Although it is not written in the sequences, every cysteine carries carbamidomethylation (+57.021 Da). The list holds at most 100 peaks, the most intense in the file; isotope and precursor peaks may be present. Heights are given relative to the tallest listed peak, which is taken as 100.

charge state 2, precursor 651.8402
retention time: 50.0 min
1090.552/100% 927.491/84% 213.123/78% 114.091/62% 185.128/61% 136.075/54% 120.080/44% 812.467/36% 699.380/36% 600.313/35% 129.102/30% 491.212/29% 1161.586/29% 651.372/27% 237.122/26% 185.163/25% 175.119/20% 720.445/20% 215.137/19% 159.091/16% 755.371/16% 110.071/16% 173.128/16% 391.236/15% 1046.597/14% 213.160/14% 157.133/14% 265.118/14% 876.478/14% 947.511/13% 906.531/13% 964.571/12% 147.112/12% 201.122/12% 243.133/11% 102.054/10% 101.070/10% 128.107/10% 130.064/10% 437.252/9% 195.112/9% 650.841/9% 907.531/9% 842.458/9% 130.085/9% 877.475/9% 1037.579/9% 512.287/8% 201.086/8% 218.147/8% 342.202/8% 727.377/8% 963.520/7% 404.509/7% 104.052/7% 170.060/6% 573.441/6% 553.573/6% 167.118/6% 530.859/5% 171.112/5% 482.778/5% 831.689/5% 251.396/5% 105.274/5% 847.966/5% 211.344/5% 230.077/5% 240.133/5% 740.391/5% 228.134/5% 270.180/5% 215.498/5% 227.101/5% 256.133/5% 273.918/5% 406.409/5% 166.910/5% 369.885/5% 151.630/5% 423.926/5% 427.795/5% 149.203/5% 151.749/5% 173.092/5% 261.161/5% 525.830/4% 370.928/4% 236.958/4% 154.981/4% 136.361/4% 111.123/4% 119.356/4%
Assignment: [+42.0106]-VAYDLVYYVR
Confidence: almost certain
Calculated monoisotopic mass: 1301.6656 Da
Precursor mass error: +0.2 ppm
From protein: IgGFc-binding protein (FCGBP, Q9Y6R7)
Precursor neutral mass: 1301.666 Da
Residues whose order the peaks leave open: Y8-V9
Annotation: 175.119 y1+ | 437.252 y3+ | 600.313 y4+ | 699.380 y5+ | 812.467 y6+ | 927.491 y7+ | 1090.552 y8+ | 1161.586 y9+ | 213.123 b2+ | 491.212 b4+ | 195.112 b2-H2O+ | 114.091 a1+ | 185.128 a2+ | 185.163 int(LV-CO) | 213.160 int(LV) | 136.075 imm. Y

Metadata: Sample from Homo sapiens. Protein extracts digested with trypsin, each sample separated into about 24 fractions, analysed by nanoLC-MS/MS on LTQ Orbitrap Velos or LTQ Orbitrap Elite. The peptides come from proteins digested with trypsin. The experiment used HCD for fragmentation.